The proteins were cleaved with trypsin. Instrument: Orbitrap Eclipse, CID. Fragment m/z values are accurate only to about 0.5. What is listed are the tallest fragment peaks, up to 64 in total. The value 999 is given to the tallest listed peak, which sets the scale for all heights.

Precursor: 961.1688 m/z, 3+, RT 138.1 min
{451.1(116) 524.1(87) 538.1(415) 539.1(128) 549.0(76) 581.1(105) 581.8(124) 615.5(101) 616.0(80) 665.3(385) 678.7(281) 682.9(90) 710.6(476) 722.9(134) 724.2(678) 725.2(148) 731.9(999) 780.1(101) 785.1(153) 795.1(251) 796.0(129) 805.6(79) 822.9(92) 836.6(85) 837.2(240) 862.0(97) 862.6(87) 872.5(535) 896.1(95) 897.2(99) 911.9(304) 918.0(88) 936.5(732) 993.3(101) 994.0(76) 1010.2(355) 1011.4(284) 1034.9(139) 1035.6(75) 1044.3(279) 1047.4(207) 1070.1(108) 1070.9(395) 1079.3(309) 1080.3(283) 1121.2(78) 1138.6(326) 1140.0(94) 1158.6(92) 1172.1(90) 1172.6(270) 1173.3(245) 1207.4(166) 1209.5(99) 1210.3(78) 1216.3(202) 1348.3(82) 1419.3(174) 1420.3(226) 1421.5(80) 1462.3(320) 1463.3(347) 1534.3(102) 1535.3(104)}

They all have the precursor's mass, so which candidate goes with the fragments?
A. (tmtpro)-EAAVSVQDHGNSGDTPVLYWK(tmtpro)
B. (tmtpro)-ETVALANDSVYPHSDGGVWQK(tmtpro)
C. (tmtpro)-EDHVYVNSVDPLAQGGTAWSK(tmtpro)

C.

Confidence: firm, 99%
Peak assignments: {"y1": 451.1, "y2": 538.1, "y3": 724.2, "y4": 795.1, "y5": 896.1, "y7": 1010.2, "y8": 1138.6, "y9": 1209.5, "y11++": 710.6, "y15++": 918.0, "b2": 549.0, "b4": 785.1, "b6": 1047.4, "b6++": 524.1, "b7++": 581.1, "b10": 1462.3, "b10++": 731.9, "b11++": 780.1, "b12++": 837.2, "b13++": 872.5, "b14++": 936.5, "b16++": 994.0, "b17++": 1044.3, "b18++": 1079.3, "b19++": 1172.6, "y8-NH3": 1121.2, "b17-H2O++": 1034.9, "y2 M+1": 539.1, "y3 M+1": 725.2, "y4 M+1": 796.0, "y7 M+1": 1011.4, "b10 M+1": 1463.3}